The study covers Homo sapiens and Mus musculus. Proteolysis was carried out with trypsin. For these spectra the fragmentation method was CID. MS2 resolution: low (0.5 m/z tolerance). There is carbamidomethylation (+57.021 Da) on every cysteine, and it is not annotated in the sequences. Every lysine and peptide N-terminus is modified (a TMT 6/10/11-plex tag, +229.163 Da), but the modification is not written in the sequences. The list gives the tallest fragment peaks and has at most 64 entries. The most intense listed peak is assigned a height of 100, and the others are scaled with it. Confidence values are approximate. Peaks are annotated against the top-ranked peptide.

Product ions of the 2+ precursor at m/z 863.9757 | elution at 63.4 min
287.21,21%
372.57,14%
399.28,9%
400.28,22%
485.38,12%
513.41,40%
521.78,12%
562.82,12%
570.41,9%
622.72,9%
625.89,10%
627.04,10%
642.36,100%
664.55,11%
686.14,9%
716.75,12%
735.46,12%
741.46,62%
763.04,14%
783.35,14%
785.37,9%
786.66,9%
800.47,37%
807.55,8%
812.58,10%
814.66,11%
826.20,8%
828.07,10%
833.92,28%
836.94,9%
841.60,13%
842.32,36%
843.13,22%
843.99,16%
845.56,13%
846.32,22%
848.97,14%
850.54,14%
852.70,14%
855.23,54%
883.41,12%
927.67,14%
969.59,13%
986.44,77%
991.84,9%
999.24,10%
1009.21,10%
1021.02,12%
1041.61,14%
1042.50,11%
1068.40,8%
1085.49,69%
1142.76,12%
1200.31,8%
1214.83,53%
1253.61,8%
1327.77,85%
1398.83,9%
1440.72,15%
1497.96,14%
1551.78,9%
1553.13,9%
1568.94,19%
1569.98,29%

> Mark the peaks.
287.21 is b1; 400.28 is b2; 485.38 is a3; 513.41 is b3; 642.36 is b4; 664.55 is y11^2; 686.14 is y6; 741.46 is b5; 783.35 is y7-NH3; 800.47 is y7; 855.23 is prec-H2O^2; 927.67 is b6; 986.44 is y8; 1041.61 is b7; 1042.50 is b7 M+1; 1085.49 is y9; 1142.76 is b8; 1214.83 is y10; 1253.61 is b9-NH3; 1327.77 is y11; 1398.83 is b10; 1440.72 is y12

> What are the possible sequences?
GILEVWNTQQGPR [99%]

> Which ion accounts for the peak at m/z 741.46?
The peak at m/z 741.46 is assigned to b5, which represents the first 5 residues (GILEV), charge 1+.

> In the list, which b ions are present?
b1, b2, b3, b4, b5, b6, b7, b8 and b10.

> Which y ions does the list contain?
y6, y7, y8, y9, y10, y11 and y12.

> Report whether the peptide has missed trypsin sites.
No, none.